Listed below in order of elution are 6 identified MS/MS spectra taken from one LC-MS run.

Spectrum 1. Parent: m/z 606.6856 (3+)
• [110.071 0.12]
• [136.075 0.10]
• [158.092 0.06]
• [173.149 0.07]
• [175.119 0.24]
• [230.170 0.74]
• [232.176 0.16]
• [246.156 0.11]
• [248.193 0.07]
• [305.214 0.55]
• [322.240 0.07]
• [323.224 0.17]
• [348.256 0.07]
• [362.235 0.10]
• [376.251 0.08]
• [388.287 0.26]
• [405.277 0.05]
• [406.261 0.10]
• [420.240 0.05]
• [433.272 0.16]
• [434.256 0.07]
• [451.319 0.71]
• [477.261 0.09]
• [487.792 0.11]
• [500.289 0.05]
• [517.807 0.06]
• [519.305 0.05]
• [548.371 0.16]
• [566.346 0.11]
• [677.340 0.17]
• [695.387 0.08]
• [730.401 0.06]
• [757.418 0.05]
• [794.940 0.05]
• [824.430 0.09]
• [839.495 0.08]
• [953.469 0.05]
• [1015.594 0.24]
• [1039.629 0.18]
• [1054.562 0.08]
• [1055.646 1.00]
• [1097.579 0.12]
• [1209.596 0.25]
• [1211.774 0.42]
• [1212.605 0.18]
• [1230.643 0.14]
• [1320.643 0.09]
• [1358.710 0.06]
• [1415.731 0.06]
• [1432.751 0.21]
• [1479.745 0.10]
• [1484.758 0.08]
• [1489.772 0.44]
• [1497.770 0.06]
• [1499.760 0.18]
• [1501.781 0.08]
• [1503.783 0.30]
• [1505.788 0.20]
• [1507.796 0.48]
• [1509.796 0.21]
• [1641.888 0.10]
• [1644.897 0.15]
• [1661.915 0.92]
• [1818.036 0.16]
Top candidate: (tmtpro)-QK(tmtpro)EEEDK(tmtpro) (confidence 0.90)
Protein's organism: Mus musculus
Residues the ladder does not order: none
Assigned peaks:
• [110.071 0.12] <?>
• [136.075 0.10] <?>
• [158.092 0.06] <?>
• [173.149 0.07] <?>
• [175.119 0.24] <?>
• [230.170 0.74] <?>
• [232.176 0.16] <?>
• [246.156 0.11] <?>
• [248.193 0.07] <?>
• [305.214 0.55] <tag ion>
• [322.240 0.07] <?>
• [323.224 0.17] <?>
• [348.256 0.07] <?>
• [362.235 0.10] <?>
• [376.251 0.08] <?>
• [388.287 0.26] <?>
• [405.277 0.05] <a1>
• [406.261 0.10] <?>
• [420.240 0.05] <?>
• [433.272 0.16] <b1>
• [434.256 0.07] <?>
• [451.319 0.71] <y1>
• [477.261 0.09] <?>
• [487.792 0.11] <?>
• [500.289 0.05] <?>
• [517.807 0.06] <?>
• [519.305 0.05] <?>
• [548.371 0.16] <?>
• [566.346 0.11] <y2>
• [677.340 0.17] <?>
• [695.387 0.08] <y3>
• [730.401 0.06] <?>
• [757.418 0.05] <?>
• [794.940 0.05] <?>
• [824.430 0.09] <y4>
• [839.495 0.08] <?>
• [953.469 0.05] <y5>
• [1015.594 0.24] <?>
• [1039.629 0.18] <?>
• [1054.562 0.08] <?>
• [1055.646 1.00] <?>
• [1097.579 0.12] <?>
• [1209.596 0.25] <?>
• [1211.774 0.42] <?>
• [1212.605 0.18] <?>
• [1230.643 0.14] <?>
• [1320.643 0.09] <?>
• [1358.710 0.06] <?>
• [1415.731 0.06] <?>
• [1432.751 0.21] <?>
• [1479.745 0.10] <?>
• [1484.758 0.08] <?>
• [1489.772 0.44] <?>
• [1497.770 0.06] <?>
• [1499.760 0.18] <?>
• [1501.781 0.08] <?>
• [1503.783 0.30] <?>
• [1505.788 0.20] <?>
• [1507.796 0.48] <?>
• [1509.796 0.21] <?>
• [1641.888 0.10] <?>
• [1644.897 0.15] <?>
• [1661.915 0.92] <?>
• [1818.036 0.16] <p>

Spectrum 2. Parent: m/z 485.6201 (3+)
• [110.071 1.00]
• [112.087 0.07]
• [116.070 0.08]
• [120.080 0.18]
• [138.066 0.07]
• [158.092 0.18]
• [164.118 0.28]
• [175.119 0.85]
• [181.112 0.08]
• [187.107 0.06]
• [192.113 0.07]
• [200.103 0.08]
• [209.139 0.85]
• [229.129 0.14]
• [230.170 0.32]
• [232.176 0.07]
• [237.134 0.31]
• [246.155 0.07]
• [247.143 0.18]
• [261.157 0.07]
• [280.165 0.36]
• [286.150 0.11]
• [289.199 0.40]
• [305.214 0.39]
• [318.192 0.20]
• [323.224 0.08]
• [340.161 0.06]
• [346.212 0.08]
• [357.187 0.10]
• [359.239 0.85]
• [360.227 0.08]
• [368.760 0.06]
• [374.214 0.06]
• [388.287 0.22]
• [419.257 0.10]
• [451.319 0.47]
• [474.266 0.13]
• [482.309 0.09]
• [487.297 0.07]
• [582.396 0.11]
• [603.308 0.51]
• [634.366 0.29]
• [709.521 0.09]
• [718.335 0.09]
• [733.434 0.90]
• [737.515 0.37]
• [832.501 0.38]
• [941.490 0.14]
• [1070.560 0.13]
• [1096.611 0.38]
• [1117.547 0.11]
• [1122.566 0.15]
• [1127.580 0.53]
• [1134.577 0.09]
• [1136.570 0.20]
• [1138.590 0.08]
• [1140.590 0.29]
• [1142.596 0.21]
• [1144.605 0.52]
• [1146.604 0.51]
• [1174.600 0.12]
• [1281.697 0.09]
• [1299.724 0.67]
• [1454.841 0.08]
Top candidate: (tmtpro)-K(tmtpro)DEDIAR (confidence 0.99)
Protein's organism: Mus musculus
Residues the ladder does not order: none
Assigned peaks:
• [110.071 1.00] <?>
• [112.087 0.07] <imm R-NH3>
• [116.070 0.08] <?>
• [120.080 0.18] <?>
• [138.066 0.07] <?>
• [158.092 0.18] <y1-NH3>
• [164.118 0.28] <?>
• [175.119 0.85] <y1>
• [181.112 0.08] <?>
• [187.107 0.06] <?>
• [192.113 0.07] <?>
• [200.103 0.08] <?>
• [209.139 0.85] <?>
• [229.129 0.14] <y2-NH3>
• [230.170 0.32] <?>
• [232.176 0.07] <?>
• [237.134 0.31] <?>
• [246.155 0.07] <y2>
• [247.143 0.18] <?>
• [261.157 0.07] <?>
• [280.165 0.36] <?>
• [286.150 0.11] <?>
• [289.199 0.40] <?>
• [305.214 0.39] <tag ion>
• [318.192 0.20] <?>
• [323.224 0.08] <?>
• [340.161 0.06] <?>
• [346.212 0.08] <?>
• [357.187 0.10] <?>
• [359.239 0.85] <y3>
• [360.227 0.08] <?>
• [368.760 0.06] <?>
• [374.214 0.06] <?>
• [388.287 0.22] <?>
• [419.257 0.10] <?>
• [451.319 0.47] <?>
• [474.266 0.13] <y4>
• [482.309 0.09] <?>
• [487.297 0.07] <?>
• [582.396 0.11] <?>
• [603.308 0.51] <y5>
• [634.366 0.29] <?>
• [709.521 0.09] <a1>
• [718.335 0.09] <y6>
• [733.434 0.90] <?>
• [737.515 0.37] <b1>
• [832.501 0.38] <?>
• [941.490 0.14] <?>
• [1070.560 0.13] <?>
• [1096.611 0.38] <b4>
• [1117.547 0.11] <?>
• [1122.566 0.15] <?>
• [1127.580 0.53] <?>
• [1134.577 0.09] <?>
• [1136.570 0.20] <?>
• [1138.590 0.08] <?>
• [1140.590 0.29] <?>
• [1142.596 0.21] <?>
• [1144.605 0.52] <?>
• [1146.604 0.51] <?>
• [1174.600 0.12] <?>
• [1281.697 0.09] <?>
• [1299.724 0.67] <?>
• [1454.841 0.08] <p>

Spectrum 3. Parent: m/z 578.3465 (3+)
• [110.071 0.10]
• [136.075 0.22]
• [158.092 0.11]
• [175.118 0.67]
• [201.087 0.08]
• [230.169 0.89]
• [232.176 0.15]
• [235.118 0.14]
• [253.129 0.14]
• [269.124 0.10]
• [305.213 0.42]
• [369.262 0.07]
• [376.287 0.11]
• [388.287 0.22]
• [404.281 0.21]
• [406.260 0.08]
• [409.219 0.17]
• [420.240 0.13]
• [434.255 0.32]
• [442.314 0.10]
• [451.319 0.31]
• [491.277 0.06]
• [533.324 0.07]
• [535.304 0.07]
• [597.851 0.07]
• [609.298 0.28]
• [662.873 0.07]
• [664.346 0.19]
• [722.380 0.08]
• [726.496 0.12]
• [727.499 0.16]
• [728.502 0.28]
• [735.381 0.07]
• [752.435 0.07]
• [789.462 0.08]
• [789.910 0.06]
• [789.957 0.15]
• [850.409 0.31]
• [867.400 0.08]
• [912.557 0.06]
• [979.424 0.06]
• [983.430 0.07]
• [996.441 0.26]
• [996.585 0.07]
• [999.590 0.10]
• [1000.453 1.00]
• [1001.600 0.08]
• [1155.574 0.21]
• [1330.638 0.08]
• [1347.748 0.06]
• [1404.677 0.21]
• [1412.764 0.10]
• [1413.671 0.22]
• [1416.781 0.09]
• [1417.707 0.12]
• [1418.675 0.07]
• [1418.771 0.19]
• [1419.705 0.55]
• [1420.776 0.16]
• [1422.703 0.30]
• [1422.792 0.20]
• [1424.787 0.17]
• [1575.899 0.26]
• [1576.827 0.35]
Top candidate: (tmtpro)-ETEADK(tmtpro)K(tmtpro) (confidence 0.90)
Protein's organism: Mus musculus
Residues the ladder does not order: none
Assigned peaks:
• [110.071 0.10] <?>
• [136.075 0.22] <?>
• [158.092 0.11] <?>
• [175.118 0.67] <?>
• [201.087 0.08] <?>
• [230.169 0.89] <?>
• [232.176 0.15] <?>
• [235.118 0.14] <?>
• [253.129 0.14] <?>
• [269.124 0.10] <?>
• [305.213 0.42] <tag ion>
• [369.262 0.07] <?>
• [376.287 0.11] <?>
• [388.287 0.22] <?>
• [404.281 0.21] <?>
• [406.260 0.08] <a1>
• [409.219 0.17] <?>
• [420.240 0.13] <?>
• [434.255 0.32] <b1>
• [442.314 0.10] <y2²⁺>
• [451.319 0.31] <y1>
• [491.277 0.06] <?>
• [533.324 0.07] <?>
• [535.304 0.07] <b2>
• [597.851 0.07] <?>
• [609.298 0.28] <?>
• [662.873 0.07] <?>
• [664.346 0.19] <b3>
• [722.380 0.08] <?>
• [726.496 0.12] <?>
• [727.499 0.16] <?>
• [728.502 0.28] <?>
• [735.381 0.07] <b4>
• [752.435 0.07] <?>
• [789.462 0.08] <?>
• [789.910 0.06] <?>
• [789.957 0.15] <?>
• [850.409 0.31] <b5>
• [867.400 0.08] <?>
• [912.557 0.06] <?>
• [979.424 0.06] <?>
• [983.430 0.07] <?>
• [996.441 0.26] <?>
• [996.585 0.07] <?>
• [999.590 0.10] <?>
• [1000.453 1.00] <?>
• [1001.600 0.08] <?>
• [1155.574 0.21] <?>
• [1330.638 0.08] <?>
• [1347.748 0.06] <?>
• [1404.677 0.21] <?>
• [1412.764 0.10] <?>
• [1413.671 0.22] <?>
• [1416.781 0.09] <?>
• [1417.707 0.12] <?>
• [1418.675 0.07] <?>
• [1418.771 0.19] <?>
• [1419.705 0.55] <?>
• [1420.776 0.16] <?>
• [1422.703 0.30] <?>
• [1422.792 0.20] <?>
• [1424.787 0.17] <?>
• [1575.899 0.26] <?>
• [1576.827 0.35] <?>

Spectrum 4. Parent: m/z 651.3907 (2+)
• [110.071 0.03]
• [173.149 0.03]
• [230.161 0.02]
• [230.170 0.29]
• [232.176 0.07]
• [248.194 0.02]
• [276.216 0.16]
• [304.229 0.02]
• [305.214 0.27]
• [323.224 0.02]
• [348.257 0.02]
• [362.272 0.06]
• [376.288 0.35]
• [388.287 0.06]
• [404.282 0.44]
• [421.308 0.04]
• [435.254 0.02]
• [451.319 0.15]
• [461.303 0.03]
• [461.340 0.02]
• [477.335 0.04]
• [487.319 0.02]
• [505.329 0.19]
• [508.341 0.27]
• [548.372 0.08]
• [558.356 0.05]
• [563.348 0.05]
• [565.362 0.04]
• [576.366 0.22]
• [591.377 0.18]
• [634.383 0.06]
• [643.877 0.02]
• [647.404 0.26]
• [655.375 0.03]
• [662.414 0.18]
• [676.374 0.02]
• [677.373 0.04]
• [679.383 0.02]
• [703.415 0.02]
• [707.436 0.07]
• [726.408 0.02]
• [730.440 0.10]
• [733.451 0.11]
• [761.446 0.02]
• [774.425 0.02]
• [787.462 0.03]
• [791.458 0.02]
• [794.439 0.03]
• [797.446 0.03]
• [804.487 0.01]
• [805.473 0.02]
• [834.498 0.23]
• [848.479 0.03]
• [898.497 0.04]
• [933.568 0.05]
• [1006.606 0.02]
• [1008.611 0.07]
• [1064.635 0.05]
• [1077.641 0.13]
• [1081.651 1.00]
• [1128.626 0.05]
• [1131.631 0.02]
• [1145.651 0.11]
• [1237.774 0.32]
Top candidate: (tmtpro)-VTAAM(ox)GK(tmtpro) (confidence 0.99)
Protein's organism: Mus musculus
Residues the ladder does not order: none
Assigned peaks:
• [110.071 0.03] <?>
• [173.149 0.03] <?>
• [230.161 0.02] <?>
• [230.170 0.29] <?>
• [232.176 0.07] <?>
• [248.194 0.02] <?>
• [276.216 0.16] <?>
• [304.229 0.02] <?>
• [305.214 0.27] <tag ion>
• [323.224 0.02] <?>
• [348.257 0.02] <?>
• [362.272 0.06] <?>
• [376.288 0.35] <a1>
• [388.287 0.06] <?>
• [404.282 0.44] <b1>
• [421.308 0.04] <?>
• [435.254 0.02] <?>
• [451.319 0.15] <y1>
• [461.303 0.03] <?>
• [461.340 0.02] <?>
• [477.335 0.04] <a2>
• [487.319 0.02] <b2-H2O>
• [505.329 0.19] <b2>
• [508.341 0.27] <y2>
• [548.372 0.08] <a3>
• [558.356 0.05] <b3-H2O>
• [563.348 0.05] <?>
• [565.362 0.04] <?>
• [576.366 0.22] <b3>
• [591.377 0.18] <y3-CH4SO>
• [634.383 0.06] <?>
• [643.877 0.02] <?>
• [647.404 0.26] <b4>
• [655.375 0.03] <y3>
• [662.414 0.18] <y4-CH4SO>
• [676.374 0.02] <?>
• [677.373 0.04] <?>
• [679.383 0.02] <?>
• [703.415 0.02] <?>
• [707.436 0.07] <?>
• [726.408 0.02] <y4>
• [730.440 0.10] <b5-CH4SO>
• [733.451 0.11] <y5-CH4SO>
• [761.446 0.02] <?>
• [774.425 0.02] <?>
• [787.462 0.03] <b6-CH4SO>
• [791.458 0.02] <?>
• [794.439 0.03] <b5>
• [797.446 0.03] <y5>
• [804.487 0.01] <?>
• [805.473 0.02] <?>
• [834.498 0.23] <y6-CH4SO>
• [848.479 0.03] <?>
• [898.497 0.04] <y6>
• [933.568 0.05] <?>
• [1006.606 0.02] <?>
• [1008.611 0.07] <?>
• [1064.635 0.05] <?>
• [1077.641 0.13] <?>
• [1081.651 1.00] <?>
• [1128.626 0.05] <?>
• [1131.631 0.02] <?>
• [1145.651 0.11] <?>
• [1237.774 0.32] <?>

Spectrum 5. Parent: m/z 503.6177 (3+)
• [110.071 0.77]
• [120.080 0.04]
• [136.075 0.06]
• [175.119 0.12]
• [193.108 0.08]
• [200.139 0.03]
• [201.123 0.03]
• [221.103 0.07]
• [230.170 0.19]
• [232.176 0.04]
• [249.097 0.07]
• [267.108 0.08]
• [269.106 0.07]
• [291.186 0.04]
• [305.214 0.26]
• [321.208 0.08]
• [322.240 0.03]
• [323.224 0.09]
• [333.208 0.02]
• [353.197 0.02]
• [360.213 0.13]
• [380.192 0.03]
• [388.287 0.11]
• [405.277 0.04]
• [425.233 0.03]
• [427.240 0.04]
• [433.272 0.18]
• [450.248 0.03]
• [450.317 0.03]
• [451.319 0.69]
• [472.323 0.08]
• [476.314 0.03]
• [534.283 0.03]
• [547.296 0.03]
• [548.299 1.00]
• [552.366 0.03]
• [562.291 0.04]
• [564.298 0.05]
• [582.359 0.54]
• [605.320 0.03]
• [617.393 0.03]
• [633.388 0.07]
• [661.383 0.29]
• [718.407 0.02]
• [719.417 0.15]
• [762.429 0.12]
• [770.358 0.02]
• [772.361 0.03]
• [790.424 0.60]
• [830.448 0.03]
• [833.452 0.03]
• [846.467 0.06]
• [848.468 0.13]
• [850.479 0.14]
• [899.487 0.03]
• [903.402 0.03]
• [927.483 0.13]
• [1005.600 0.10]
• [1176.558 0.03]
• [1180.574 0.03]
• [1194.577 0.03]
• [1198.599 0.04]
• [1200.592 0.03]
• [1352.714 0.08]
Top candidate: (tmtpro)-QDIEHMK(tmtpro) (confidence 0.99)
Protein's organism: Mus musculus
Residues the ladder does not order: none
Assigned peaks:
• [110.071 0.77] <imm H>
• [120.080 0.04] <?>
• [136.075 0.06] <?>
• [175.119 0.12] <?>
• [193.108 0.08] <?>
• [200.139 0.03] <?>
• [201.123 0.03] <?>
• [221.103 0.07] <?>
• [230.170 0.19] <?>
• [232.176 0.04] <?>
• [249.097 0.07] <internal-EH-H2O>
• [267.108 0.08] <internal-EH>
• [269.106 0.07] <internal-HM>
• [291.186 0.04] <?>
• [305.214 0.26] <tag ion>
• [321.208 0.08] <?>
• [322.240 0.03] <?>
• [323.224 0.09] <?>
• [333.208 0.02] <?>
• [353.197 0.02] <?>
• [360.213 0.13] <y3²⁺>
• [380.192 0.03] <internal-IEH>
• [388.287 0.11] <?>
• [405.277 0.04] <a1>
• [425.233 0.03] <?>
• [427.240 0.04] <?>
• [433.272 0.18] <b1>
• [450.248 0.03] <?>
• [450.317 0.03] <?>
• [451.319 0.69] <y1>
• [472.323 0.08] <?>
• [476.314 0.03] <?>
• [534.283 0.03] <?>
• [547.296 0.03] <?>
• [548.299 1.00] <b2>
• [552.366 0.03] <?>
• [562.291 0.04] <?>
• [564.298 0.05] <?>
• [582.359 0.54] <y2>
• [605.320 0.03] <?>
• [617.393 0.03] <?>
• [633.388 0.07] <a3>
• [661.383 0.29] <b3>
• [718.407 0.02] <?>
• [719.417 0.15] <y3>
• [762.429 0.12] <a4>
• [770.358 0.02] <?>
• [772.361 0.03] <?>
• [790.424 0.60] <b4>
• [830.448 0.03] <y4-H2O>
• [833.452 0.03] <?>
• [846.467 0.06] <?>
• [848.468 0.13] <y4>
• [850.479 0.14] <?>
• [899.487 0.03] <a5>
• [903.402 0.03] <?>
• [927.483 0.13] <b5>
• [1005.600 0.10] <?>
• [1176.558 0.03] <?>
• [1180.574 0.03] <?>
• [1194.577 0.03] <?>
• [1198.599 0.04] <?>
• [1200.592 0.03] <?>
• [1352.714 0.08] <?>

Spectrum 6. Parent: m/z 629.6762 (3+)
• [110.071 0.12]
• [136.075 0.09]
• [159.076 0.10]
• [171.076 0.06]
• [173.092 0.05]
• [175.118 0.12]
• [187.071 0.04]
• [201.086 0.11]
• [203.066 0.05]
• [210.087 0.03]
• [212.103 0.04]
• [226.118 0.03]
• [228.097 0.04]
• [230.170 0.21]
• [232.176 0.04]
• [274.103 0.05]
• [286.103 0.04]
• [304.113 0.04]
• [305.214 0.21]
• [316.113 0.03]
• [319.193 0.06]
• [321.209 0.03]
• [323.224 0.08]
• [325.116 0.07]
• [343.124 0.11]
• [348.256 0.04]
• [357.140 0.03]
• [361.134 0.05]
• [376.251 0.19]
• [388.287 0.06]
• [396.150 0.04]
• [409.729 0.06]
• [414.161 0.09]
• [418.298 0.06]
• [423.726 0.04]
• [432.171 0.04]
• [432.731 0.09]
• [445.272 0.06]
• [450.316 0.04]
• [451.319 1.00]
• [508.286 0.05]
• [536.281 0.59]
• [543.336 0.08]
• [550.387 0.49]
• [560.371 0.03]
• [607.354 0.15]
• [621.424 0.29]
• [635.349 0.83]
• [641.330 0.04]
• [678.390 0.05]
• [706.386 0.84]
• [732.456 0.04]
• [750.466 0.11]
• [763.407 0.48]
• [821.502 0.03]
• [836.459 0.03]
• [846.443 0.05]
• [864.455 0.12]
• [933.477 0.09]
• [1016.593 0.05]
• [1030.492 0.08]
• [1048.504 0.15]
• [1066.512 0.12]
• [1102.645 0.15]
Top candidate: (tmtpro)-AC(cam)VAGTSDAEAVK(tmtpro) (confidence 0.99)
Residues the ladder does not order: S7-D8
Assigned peaks:
• [110.071 0.12] <?>
• [136.075 0.09] <?>
• [159.076 0.10] <internal-GT>
• [171.076 0.06] <?>
• [173.092 0.05] <internal-AE-CO>
• [175.118 0.12] <?>
• [187.071 0.04] <internal-DA>
• [201.086 0.11] <internal-AE>
• [203.066 0.05] <internal-SD>
• [210.087 0.03] <?>
• [212.103 0.04] <?>
• [226.118 0.03] <?>
• [228.097 0.04] <?>
• [230.170 0.21] <?>
• [232.176 0.04] <?>
• [274.103 0.05] <internal-SDA>
• [286.103 0.04] <internal-TSD-H2O>
• [304.113 0.04] <internal-TSD>
• [305.214 0.21] <tag ion>
• [316.113 0.03] <internal-DAE>
• [319.193 0.06] <?>
• [321.209 0.03] <?>
• [323.224 0.08] <?>
• [325.116 0.07] <?>
• [343.124 0.11] <?>
• [348.256 0.04] <a1>
• [357.140 0.03] <?>
• [361.134 0.05] <internal-GTSD>
• [376.251 0.19] <b1>
• [388.287 0.06] <?>
• [396.150 0.04] <?>
• [409.729 0.06] <?>
• [414.161 0.09] <?>
• [418.298 0.06] <?>
• [423.726 0.04] <?>
• [432.171 0.04] <?>
• [432.731 0.09] <?>
• [445.272 0.06] <?>
• [450.316 0.04] <?>
• [451.319 1.00] <y1>
• [508.286 0.05] <a2>
• [536.281 0.59] <b2>
• [543.336 0.08] <?>
• [550.387 0.49] <y2>
• [560.371 0.03] <?>
• [607.354 0.15] <a3>
• [621.424 0.29] <y3>
• [635.349 0.83] <b3>
• [641.330 0.04] <?>
• [678.390 0.05] <a4>
• [706.386 0.84] <b4>
• [732.456 0.04] <y4-H2O>
• [750.466 0.11] <y4>
• [763.407 0.48] <b5>
• [821.502 0.03] <y5>
• [836.459 0.03] <a6>
• [846.443 0.05] <b6-H2O>
• [864.455 0.12] <b6>
• [933.477 0.09] <b7-H2O>
• [1016.593 0.05] <?>
• [1030.492 0.08] <?>
• [1048.504 0.15] <b8-H2O>
• [1066.512 0.12] <b8>
• [1102.645 0.15] <?>

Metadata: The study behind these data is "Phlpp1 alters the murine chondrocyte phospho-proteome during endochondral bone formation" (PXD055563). The biological material was derived from Mus musculus. Experimental condition: material: chondrocytes; extract: total protein (unenriched); fraction: 11. Enzyme used for proteolysis: trypsin. Spectrometer: Orbitrap Fusion Lumos.